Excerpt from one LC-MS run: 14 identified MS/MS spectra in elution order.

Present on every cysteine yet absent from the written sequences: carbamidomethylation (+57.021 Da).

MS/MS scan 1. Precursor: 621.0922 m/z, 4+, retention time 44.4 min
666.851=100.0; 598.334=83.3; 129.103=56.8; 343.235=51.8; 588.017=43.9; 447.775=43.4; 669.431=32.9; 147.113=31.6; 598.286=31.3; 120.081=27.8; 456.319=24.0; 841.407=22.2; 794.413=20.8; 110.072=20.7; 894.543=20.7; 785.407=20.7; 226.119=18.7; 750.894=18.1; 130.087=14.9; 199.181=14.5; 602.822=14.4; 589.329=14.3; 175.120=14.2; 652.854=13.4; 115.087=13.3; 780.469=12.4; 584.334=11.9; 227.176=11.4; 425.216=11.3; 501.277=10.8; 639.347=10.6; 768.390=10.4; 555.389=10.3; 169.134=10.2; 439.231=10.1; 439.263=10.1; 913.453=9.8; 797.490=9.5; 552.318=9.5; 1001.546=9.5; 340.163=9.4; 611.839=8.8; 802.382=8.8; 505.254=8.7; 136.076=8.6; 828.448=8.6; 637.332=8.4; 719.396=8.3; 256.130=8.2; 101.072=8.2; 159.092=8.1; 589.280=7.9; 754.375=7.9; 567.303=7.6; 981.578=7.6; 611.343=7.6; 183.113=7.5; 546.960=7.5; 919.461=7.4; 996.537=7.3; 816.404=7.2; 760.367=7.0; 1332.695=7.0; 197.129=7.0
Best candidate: KLLESQEPAHAQPASPQNVLPVK
Match confidence: very high, 99%
Identified fragments: 147.11 -> y1, 343.24 -> y3, 456.32 -> y4, 555.39 -> y5, 669.43 -> y6, 797.49 -> y7, 894.54 -> y8, 447.78 -> y8++, 981.58 -> y9, 828.45 -> b7, 996.54 -> b9, 567.30 -> b10++, 602.82 -> b11++, 1332.70 -> b12, 666.85 -> b12++, 750.89 -> b14++, 794.41 -> b15++, 129.10 -> y1-H2O, 130.09 -> y1-NH3, 780.47 -> y7-NH3, 439.26 -> y8-NH3++, 169.13 -> b3-H2O++, 785.41 -> b15-H2O++, 197.13 -> internal PV, 199.18 -> internal LL-CO, 226.12 -> internal QP, 227.18 -> internal LL, 256.13 -> internal PAS, 340.16 -> internal PQN, 439.23 -> internal PQNV, 505.25 -> internal PAHAQ, 552.32 -> internal PQNVL, 101.07 -> immonium Q, 110.07 -> immonium H

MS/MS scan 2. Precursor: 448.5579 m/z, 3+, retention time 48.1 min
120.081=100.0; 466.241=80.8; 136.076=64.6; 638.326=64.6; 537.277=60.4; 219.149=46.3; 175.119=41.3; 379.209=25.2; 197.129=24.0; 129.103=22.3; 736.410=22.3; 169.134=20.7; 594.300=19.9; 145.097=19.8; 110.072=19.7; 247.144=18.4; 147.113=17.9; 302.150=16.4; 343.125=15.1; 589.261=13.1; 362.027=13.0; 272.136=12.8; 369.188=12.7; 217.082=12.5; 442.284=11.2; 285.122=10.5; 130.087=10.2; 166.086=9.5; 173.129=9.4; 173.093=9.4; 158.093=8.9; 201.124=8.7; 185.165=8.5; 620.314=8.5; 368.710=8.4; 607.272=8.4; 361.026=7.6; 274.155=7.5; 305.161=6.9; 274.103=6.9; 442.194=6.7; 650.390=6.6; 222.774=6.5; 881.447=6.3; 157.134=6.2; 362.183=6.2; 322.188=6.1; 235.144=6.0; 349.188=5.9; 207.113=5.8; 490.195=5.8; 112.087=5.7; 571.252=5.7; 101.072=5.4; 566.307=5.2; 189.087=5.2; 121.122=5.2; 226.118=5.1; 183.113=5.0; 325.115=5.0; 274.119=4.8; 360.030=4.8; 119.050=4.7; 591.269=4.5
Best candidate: FVTDGSVTASGFR
Match confidence: very high, 99%
Identified fragments: 175.12 -> y1, 322.19 -> y2, 379.21 -> y3, 466.24 -> y4, 537.28 -> y5, 638.33 -> y6, 881.45 -> y9, 247.14 -> b2, 607.27 -> b6, 158.09 -> y1-NH3, 305.16 -> y2-NH3, 362.18 -> y3-NH3, 620.31 -> y6-H2O, 589.26 -> b6-H2O, 219.15 -> a2, 145.10 -> internal TA-CO, 173.09 -> internal TA, 173.13 -> internal VT-CO, 183.11 -> internal VT-H2O, 189.09 -> internal TD-CO, 201.12 -> internal VT, 217.08 -> internal TD, 274.10 -> internal TDG, 112.09 -> immonium R-NH3, 120.08 -> immonium F

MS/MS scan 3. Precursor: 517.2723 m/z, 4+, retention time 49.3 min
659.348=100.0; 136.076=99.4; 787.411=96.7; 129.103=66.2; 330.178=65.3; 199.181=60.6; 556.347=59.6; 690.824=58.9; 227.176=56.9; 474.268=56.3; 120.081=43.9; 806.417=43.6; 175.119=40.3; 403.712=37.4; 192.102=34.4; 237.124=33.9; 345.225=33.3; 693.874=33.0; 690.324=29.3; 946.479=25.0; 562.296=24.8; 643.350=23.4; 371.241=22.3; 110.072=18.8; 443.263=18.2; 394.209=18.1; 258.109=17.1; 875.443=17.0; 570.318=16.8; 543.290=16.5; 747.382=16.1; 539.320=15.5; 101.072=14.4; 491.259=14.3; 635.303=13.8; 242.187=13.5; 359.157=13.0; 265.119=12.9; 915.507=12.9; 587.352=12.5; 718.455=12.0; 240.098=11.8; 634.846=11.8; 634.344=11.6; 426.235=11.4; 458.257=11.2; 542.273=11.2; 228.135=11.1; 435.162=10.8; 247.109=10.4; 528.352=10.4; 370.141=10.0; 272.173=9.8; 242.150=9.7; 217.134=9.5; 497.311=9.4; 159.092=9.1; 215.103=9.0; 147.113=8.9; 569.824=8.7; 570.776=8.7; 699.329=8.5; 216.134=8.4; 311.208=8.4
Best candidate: SKLNILQEGHAQCLEAVR
Match confidence: high, 90%
Identified fragments: 175.12 -> y1, 345.23 -> y3, 474.27 -> y4, 587.35 -> y5, 747.38 -> y6, 875.44 -> y7, 946.48 -> y8, 542.27 -> y9++, 635.30 -> y11++, 699.33 -> y12++, 216.13 -> b2, 443.26 -> b4, 556.35 -> b5, 690.32 -> y12-H2O++, 690.82 -> y12-NH3++, 311.21 -> b3-H2O, 426.24 -> b4-NH3, 539.32 -> b5-NH3, 528.35 -> a5, 101.07 -> immonium Q, 110.07 -> immonium H

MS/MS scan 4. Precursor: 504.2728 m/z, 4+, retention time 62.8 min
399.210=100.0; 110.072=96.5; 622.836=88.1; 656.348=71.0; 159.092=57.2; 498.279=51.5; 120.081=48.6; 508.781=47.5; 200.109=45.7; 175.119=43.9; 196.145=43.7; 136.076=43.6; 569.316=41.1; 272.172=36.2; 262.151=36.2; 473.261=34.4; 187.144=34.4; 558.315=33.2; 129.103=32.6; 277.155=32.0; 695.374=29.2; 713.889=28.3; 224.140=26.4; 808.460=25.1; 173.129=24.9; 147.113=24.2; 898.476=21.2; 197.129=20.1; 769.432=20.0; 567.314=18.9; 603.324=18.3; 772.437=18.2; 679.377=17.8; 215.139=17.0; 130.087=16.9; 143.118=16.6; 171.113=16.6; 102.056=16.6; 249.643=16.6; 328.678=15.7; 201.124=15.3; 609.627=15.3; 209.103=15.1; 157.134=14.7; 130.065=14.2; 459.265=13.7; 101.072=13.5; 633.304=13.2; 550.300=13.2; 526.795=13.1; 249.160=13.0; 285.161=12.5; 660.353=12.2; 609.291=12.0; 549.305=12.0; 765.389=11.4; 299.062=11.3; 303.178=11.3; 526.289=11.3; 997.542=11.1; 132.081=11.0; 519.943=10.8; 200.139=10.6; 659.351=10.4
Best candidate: [Gln->pyro-Glu]-QLTLEQLHAVEISAVHSR
Match confidence: very high, 99%
Identified fragments: 175.12 -> y1, 262.15 -> y2, 399.21 -> y3, 200.11 -> y3++, 498.28 -> y4, 249.64 -> y4++, 569.32 -> y5, 285.16 -> y5++, 656.35 -> y6, 328.68 -> y6++, 769.43 -> y7, 898.48 -> y8, 997.54 -> y9, 603.32 -> y11++, 197.13 -> a2, 101.07 -> immonium Q, 102.06 -> immonium E, 110.07 -> immonium H

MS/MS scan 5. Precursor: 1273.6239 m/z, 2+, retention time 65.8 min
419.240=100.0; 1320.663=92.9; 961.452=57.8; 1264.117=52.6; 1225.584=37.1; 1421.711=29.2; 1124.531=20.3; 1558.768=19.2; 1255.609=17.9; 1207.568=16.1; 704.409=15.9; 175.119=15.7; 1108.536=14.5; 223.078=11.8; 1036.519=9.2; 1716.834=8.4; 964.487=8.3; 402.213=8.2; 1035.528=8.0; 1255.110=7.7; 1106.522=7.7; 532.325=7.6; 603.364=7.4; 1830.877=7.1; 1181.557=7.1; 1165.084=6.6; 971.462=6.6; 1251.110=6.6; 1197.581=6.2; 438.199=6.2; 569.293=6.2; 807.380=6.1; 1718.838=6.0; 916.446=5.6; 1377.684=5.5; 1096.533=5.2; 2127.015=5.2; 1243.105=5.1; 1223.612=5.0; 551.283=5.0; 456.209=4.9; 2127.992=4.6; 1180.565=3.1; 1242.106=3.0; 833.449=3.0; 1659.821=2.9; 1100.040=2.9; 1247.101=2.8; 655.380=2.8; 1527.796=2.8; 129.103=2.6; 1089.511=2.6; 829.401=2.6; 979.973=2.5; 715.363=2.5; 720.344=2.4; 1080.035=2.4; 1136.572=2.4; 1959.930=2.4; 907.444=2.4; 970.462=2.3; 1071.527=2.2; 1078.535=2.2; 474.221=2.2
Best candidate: ESIGSLQNGTHTPSTAMETAIPFR via the M+1 peak
Match confidence: high, 90%
Identified fragments: 175.12 -> y1, 419.24 -> y3, 532.33 -> y4, 603.36 -> y5, 704.41 -> y6, 833.45 -> y7, 964.49 -> y8, 1035.53 -> y9, 1136.57 -> y10, 1223.61 -> y11, 1320.66 -> y12, 1421.71 -> y13, 1558.77 -> y14, 1659.82 -> y15, 1716.83 -> y16, 1830.88 -> y17, 979.97 -> y18++, 1036.52 -> y19++, 1080.04 -> y20++, 1108.54 -> y21++, 1165.08 -> y22++, 474.22 -> b5, 715.36 -> b7, 829.40 -> b8, 1124.53 -> b11, 1225.58 -> b12, 2127.02 -> b21, 402.21 -> y3-NH3, 907.44 -> y17-NH3++, 971.46 -> y18-NH3++, 1071.53 -> y20-NH3++, 1100.04 -> y21-NH3++, 456.21 -> b5-H2O, 569.29 -> b6-H2O, 970.46 -> b10-NH3, 1106.52 -> b11-H2O, 1207.57 -> b12-H2O, 1096.53 -> a11, 1197.58 -> a12, 1264.12 -> p-H2O++

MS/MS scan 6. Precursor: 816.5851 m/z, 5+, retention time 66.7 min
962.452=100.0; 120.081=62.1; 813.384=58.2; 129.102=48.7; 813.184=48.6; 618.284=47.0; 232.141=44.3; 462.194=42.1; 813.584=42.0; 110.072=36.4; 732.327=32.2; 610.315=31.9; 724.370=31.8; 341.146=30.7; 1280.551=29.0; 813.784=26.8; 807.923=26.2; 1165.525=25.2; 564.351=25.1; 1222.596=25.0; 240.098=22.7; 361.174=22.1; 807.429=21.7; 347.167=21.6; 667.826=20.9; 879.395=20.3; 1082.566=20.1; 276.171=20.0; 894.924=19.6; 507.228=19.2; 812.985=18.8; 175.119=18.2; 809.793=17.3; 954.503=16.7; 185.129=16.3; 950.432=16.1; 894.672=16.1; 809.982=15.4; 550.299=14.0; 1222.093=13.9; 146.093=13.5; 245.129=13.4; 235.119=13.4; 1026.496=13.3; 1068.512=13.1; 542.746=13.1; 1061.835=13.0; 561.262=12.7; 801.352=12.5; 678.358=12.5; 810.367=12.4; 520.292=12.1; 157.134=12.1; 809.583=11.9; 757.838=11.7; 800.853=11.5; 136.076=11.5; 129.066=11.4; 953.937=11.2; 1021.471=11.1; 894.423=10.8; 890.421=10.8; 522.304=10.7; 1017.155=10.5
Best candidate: QQTFPHYEASSATTSPFFKPPAQHLN[Deamidated]GSAAFNGVDDGR
Match confidence: high, 90%
Identified fragments: 175.12 -> y1, 232.14 -> y2, 347.17 -> y3, 462.19 -> y4, 561.26 -> y5, 618.28 -> y6, 732.33 -> y7, 879.40 -> y8, 950.43 -> y9, 1021.47 -> y10, 1165.53 -> y12, 1280.55 -> y13, 962.45 -> y19++, 1026.50 -> y20++, 1222.09 -> y23++, 953.94 -> y19-NH3++, 240.10 -> b2-NH3, 341.15 -> b3-NH3, 361.17 -> b6-H2O++, 507.23 -> b8-H2O++, 542.75 -> b9-H2O++, 812.99 -> p-H2O^5, 813.18 -> p-NH3^5, 235.12 -> internal PH, 245.13 -> internal FP, 276.17 -> internal FK, 520.29 -> internal PFFK, 110.07 -> immonium H, 120.08 -> immonium F, 136.08 -> immonium Y, 813.38 -> p-NH3^5 M+1, 813.58 -> p-NH3^5 M+2, 813.78 -> p-NH3^5 M+3, 1222.60 -> y23++ M+1

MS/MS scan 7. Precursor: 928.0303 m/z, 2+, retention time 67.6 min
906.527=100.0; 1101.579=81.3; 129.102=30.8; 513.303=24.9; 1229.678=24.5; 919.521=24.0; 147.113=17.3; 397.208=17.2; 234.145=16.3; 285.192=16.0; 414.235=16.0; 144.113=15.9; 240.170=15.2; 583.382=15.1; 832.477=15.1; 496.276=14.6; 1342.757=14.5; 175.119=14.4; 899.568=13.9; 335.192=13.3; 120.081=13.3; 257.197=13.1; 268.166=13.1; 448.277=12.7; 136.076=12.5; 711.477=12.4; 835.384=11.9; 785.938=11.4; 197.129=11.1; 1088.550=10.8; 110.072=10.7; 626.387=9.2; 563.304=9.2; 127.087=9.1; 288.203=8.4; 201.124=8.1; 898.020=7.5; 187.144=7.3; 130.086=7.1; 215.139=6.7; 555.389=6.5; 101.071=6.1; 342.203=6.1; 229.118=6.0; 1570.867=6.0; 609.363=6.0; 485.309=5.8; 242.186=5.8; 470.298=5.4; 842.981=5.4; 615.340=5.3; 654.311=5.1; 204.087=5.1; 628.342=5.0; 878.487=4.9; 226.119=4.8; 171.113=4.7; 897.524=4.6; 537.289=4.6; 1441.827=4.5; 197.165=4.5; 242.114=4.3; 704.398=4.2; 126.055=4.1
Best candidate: [Carbamyl]-KIEVIKPGDLGVDLTSK
Match confidence: very high, 99%
Identified fragments: 147.11 -> y1, 234.15 -> y2, 335.19 -> y3, 448.28 -> y4, 563.30 -> y5, 832.48 -> y8, 1101.58 -> y11, 1229.68 -> y12, 615.34 -> y12++, 1342.76 -> y13, 1441.83 -> y14, 1570.87 -> y15, 785.94 -> y15++, 285.19 -> b2, 414.24 -> b3, 513.30 -> b4, 626.39 -> b5, 704.40 -> b13++, 129.10 -> y1-H2O, 130.09 -> y1-NH3, 268.17 -> b2-NH3, 397.21 -> b3-NH3, 496.28 -> b4-NH3, 609.36 -> b5-NH3, 144.11 -> a1, 257.20 -> a2, 485.31 -> a4, 919.52 -> p-NH3++, 171.11 -> internal LG, 187.14 -> internal LT-CO, 197.13 -> internal LT-H2O, 201.12 -> internal EV-CO, 215.14 -> internal LT, 229.12 -> internal EV, 242.19 -> internal IK, 342.20 -> internal IEV, 470.30 -> internal EVIK

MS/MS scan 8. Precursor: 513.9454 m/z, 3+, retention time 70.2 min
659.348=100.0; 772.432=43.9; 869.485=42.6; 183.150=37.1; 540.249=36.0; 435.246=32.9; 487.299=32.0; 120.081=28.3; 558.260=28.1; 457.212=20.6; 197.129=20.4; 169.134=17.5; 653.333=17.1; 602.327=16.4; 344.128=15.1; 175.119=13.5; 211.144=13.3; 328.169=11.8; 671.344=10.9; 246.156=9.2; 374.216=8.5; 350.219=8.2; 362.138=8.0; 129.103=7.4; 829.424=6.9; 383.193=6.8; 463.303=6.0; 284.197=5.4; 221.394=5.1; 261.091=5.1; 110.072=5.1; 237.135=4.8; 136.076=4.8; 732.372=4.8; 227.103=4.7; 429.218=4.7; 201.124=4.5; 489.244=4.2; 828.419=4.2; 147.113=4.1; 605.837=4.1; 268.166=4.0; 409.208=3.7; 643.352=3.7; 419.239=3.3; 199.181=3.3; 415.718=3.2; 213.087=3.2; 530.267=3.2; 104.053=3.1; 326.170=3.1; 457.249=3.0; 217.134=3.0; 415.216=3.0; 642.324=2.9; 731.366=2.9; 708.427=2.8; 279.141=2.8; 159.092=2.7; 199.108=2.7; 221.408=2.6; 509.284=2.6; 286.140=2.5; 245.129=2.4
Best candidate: PVMETIPLGDLQAR
Match confidence: very high, 99%
Identified fragments: 175.12 -> y1, 246.16 -> y2, 374.22 -> y3, 487.30 -> y4, 602.33 -> y5, 659.35 -> y6, 772.43 -> y7, 869.49 -> y8, 435.25 -> y8++, 197.13 -> b2, 328.17 -> b3, 457.21 -> b4, 558.26 -> b5, 671.34 -> b6, 642.32 -> y6-NH3, 540.25 -> b5-H2O, 653.33 -> b6-H2O, 169.13 -> a2, 429.22 -> a4, 530.27 -> a5, 643.35 -> a6, 183.15 -> internal IP-CO, 211.14 -> internal IP, 261.09 -> internal ME, 268.17 -> internal PLG, 286.14 -> internal LGD, 344.13 -> internal MET-H2O, 362.14 -> internal MET, 383.19 -> internal PLGD, 104.05 -> immonium M

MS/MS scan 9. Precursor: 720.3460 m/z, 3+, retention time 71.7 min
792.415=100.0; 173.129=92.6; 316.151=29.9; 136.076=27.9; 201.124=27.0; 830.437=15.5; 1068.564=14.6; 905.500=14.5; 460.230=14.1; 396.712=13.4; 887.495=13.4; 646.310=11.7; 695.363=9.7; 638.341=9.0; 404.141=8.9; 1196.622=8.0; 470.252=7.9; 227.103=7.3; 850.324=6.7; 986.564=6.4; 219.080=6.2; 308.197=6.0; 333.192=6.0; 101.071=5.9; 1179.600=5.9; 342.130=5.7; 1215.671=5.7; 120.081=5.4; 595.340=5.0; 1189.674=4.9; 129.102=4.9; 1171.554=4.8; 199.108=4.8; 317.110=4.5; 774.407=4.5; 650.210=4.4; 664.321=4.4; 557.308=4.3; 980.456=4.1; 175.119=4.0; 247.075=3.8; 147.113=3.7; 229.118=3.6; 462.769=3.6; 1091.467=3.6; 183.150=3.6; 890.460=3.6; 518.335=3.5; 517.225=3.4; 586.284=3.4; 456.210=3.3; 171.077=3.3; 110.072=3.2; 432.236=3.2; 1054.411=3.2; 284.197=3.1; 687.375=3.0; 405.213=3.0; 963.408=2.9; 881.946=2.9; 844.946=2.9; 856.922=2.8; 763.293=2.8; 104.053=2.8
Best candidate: SLDMSSNDIQYLPGPAHWK
Match confidence: very high, 99%
Identified fragments: 147.11 -> y1, 333.19 -> y2, 470.25 -> y3, 638.34 -> y5, 695.36 -> y6, 792.42 -> y7, 396.71 -> y7++, 905.50 -> y8, 1068.56 -> y9, 1196.62 -> y10, 856.92 -> y15++, 201.12 -> b2, 316.15 -> b3, 850.32 -> b8, 963.41 -> b9, 1091.47 -> b10, 129.10 -> y1-H2O, 1179.60 -> y10-NH3, 173.13 -> a2, 219.08 -> internal MS, 229.12 -> internal LD, 247.08 -> internal DM, 317.11 -> internal SND, 404.14 -> internal SSND, 405.21 -> internal IQY, 460.23 -> internal PGPAH, 646.31 -> internal PGPAHW, 101.07 -> immonium Q, 104.05 -> immonium M, 110.07 -> immonium H, 136.08 -> immonium Y

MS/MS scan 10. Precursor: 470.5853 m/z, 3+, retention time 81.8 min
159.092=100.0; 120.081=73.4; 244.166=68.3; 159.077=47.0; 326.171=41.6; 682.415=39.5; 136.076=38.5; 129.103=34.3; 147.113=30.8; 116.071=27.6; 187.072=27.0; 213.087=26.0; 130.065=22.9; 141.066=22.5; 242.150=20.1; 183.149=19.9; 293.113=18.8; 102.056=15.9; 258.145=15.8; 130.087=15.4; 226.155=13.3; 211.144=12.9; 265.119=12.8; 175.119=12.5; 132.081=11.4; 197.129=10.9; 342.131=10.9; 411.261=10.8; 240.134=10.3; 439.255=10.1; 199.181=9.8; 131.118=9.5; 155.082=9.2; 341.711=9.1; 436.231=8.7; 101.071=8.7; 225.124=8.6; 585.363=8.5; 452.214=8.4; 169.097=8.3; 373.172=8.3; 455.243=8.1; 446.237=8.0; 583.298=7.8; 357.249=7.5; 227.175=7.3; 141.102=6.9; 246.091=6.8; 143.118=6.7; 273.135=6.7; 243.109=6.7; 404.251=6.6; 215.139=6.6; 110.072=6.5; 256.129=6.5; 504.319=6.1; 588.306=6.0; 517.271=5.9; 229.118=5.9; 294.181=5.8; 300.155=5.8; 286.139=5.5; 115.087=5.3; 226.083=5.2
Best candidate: GELQNWPDLLPK
Match confidence: very high, 99%
Identified fragments: 147.11 -> y1, 244.17 -> y2, 357.25 -> y3, 585.36 -> y5, 682.42 -> y6, 341.71 -> y6++, 187.07 -> b2, 300.16 -> b3, 129.10 -> y1-H2O, 130.09 -> y1-NH3, 226.16 -> y2-H2O, 159.08 -> a2, 326.17 -> internal PDL, 439.26 -> internal PDLL, 101.07 -> immonium Q, 102.06 -> immonium E, 159.09 -> immonium W

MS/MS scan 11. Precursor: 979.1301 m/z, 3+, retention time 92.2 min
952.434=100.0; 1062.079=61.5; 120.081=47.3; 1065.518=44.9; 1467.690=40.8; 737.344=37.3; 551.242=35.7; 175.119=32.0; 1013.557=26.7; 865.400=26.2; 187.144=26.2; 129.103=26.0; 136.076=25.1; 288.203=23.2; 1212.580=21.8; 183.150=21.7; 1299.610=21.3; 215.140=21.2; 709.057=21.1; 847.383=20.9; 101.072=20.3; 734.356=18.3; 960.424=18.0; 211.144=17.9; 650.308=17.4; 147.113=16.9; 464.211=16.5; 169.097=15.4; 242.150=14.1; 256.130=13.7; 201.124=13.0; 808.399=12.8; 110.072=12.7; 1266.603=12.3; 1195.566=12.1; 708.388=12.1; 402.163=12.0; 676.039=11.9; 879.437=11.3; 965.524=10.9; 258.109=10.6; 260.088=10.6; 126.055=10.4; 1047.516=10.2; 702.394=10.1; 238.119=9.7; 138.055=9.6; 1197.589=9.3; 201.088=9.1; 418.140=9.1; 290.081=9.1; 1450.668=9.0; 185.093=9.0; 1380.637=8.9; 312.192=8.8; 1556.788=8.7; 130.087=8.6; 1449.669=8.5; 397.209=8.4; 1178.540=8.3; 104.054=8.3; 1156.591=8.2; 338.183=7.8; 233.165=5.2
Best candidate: GDSDTLGALHDLANSPASFLSQSVSSSDR via the M+1 peak
Match confidence: high, 90%
Identified fragments: 175.12 -> y1, 464.21 -> y4, 551.24 -> y5, 650.31 -> y6, 737.34 -> y7, 865.40 -> y8, 952.43 -> y9, 1065.52 -> y10, 1212.58 -> y11, 1299.61 -> y12, 734.36 -> y14++, 260.09 -> b3, 1195.57 -> b12, 1266.60 -> b13, 1380.64 -> b14, 1467.69 -> b15, 847.38 -> y8-H2O, 1047.52 -> y10-H2O, 1449.67 -> b15-H2O, 169.10 -> internal PA, 185.09 -> internal SP, 187.14 -> internal TL-CO, 201.12 -> internal LS, 215.14 -> internal TL, 238.12 -> internal SPA-H2O, 242.15 -> internal LGA, 256.13 -> internal SPA, 101.07 -> immonium Q, 110.07 -> immonium H, 120.08 -> immonium F, 1450.67 -> b15-H2O M+1

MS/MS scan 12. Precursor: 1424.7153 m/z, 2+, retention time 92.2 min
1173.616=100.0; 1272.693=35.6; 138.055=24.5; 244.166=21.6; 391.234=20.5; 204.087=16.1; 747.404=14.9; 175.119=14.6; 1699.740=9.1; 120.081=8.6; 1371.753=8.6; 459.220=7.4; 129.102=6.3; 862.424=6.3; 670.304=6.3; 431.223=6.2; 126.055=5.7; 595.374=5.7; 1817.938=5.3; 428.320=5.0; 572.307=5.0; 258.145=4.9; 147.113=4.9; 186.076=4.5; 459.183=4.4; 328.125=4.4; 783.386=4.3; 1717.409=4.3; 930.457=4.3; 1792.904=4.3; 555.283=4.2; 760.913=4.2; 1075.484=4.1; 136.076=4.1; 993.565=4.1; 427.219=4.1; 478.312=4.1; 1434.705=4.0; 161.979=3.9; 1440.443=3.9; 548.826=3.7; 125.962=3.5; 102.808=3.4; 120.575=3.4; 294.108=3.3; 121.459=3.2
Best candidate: NSSGIISENQANNFVVPTLDENIFPK via the M+1 peak
Match confidence: high, 90%
Identified fragments: 147.11 -> y1, 244.17 -> y2, 391.23 -> y3, 747.40 -> y6, 862.42 -> y7, 1173.62 -> y10, 1272.69 -> y11, 1371.75 -> y12, 1817.94 -> y16, 459.22 -> b5, 572.31 -> b6, 129.10 -> y1-H2O, 328.13 -> b4-H2O, 555.28 -> b6-NH3, 431.22 -> a5, 258.15 -> internal SGI, 427.22 -> internal PTLD, 459.18 -> internal SENQ, 670.30 -> internal PTLDEN, 120.08 -> immonium F

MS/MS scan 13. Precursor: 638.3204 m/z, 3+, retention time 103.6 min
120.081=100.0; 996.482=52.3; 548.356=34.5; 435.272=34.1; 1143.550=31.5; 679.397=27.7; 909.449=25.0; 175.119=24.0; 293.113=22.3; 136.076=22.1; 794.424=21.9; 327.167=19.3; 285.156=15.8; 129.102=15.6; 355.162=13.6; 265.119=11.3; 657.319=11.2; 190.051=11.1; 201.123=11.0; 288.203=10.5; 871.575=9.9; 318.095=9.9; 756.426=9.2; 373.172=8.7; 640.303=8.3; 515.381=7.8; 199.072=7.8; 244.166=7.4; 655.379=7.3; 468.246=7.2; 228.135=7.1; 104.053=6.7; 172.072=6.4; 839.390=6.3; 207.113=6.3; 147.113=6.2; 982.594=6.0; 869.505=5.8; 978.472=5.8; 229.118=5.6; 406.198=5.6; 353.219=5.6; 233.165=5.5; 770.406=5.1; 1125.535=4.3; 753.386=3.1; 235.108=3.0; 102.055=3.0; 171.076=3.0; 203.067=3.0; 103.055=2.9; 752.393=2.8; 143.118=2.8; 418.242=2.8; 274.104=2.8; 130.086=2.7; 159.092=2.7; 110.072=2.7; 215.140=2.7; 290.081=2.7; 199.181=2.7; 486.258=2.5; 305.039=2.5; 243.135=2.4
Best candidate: ESGVINGLFSDDMLFLR
Match confidence: very high, 99%
Identified fragments: 175.12 -> y1, 288.20 -> y2, 435.27 -> y3, 548.36 -> y4, 679.40 -> y5, 794.42 -> y6, 909.45 -> y7, 996.48 -> y8, 1143.55 -> y9, 274.10 -> b3, 373.17 -> b4, 486.26 -> b5, 657.32 -> b7, 770.41 -> b8, 418.24 -> y3-NH3, 978.47 -> y8-H2O, 1125.54 -> y9-H2O, 199.07 -> b2-H2O, 355.16 -> b4-H2O, 468.25 -> b5-H2O, 752.39 -> b8-H2O, 753.39 -> b8-NH3, 102.06 -> a1, 172.07 -> internal NG, 203.07 -> internal SD, 207.11 -> internal FS-CO, 228.14 -> internal IN, 235.11 -> internal FS, 285.16 -> internal ING, 318.10 -> internal SDD, 104.05 -> immonium M, 120.08 -> immonium F

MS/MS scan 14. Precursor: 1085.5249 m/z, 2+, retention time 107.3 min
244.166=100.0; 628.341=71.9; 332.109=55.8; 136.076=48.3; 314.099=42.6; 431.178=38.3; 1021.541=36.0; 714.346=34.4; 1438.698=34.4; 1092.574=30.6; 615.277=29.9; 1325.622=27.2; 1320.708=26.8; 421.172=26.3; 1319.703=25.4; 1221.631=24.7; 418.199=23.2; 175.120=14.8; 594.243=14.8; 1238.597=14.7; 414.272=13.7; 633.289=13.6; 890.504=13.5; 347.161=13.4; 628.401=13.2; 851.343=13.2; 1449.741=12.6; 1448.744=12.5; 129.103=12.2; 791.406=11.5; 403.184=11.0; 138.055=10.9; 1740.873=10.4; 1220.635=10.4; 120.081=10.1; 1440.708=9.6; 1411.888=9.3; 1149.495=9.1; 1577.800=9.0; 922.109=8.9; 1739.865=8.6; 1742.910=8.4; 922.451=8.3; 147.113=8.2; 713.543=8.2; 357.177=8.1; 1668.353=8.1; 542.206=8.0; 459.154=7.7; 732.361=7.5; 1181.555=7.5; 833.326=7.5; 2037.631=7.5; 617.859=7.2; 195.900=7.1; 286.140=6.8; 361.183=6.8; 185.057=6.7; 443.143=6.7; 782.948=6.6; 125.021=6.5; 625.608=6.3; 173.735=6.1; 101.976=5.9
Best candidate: N[Deamidated]SEVYQEVQAMFDTLGIPK
Match confidence: very high, 99%
Identified fragments: 147.11 -> y1, 244.17 -> y2, 414.27 -> y4, 628.40 -> y6, 890.50 -> y8, 1021.54 -> y9, 1092.57 -> y10, 1220.64 -> y11, 1319.70 -> y12, 1448.74 -> y13, 1739.87 -> y15, 332.11 -> b3, 431.18 -> b4, 594.24 -> b5, 851.34 -> b7, 129.10 -> y1-H2O, 185.06 -> b2-H2O, 314.10 -> b3-H2O, 833.33 -> b7-H2O, 403.18 -> a4, 357.18 -> internal QEV, 421.17 -> internal YQE, 120.08 -> immonium F, 136.08 -> immonium Y, 1320.71 -> y12 M+1, 1449.74 -> y13 M+1, 1740.87 -> y15 M+1

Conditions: The material is from Homo sapiens. Recorded for this sample: material: kidney tissue; method: LC-MS/MS, Q Exactive HF. Enzymatic digestion was performed using trypsin. Peptides were fragmented with HCD.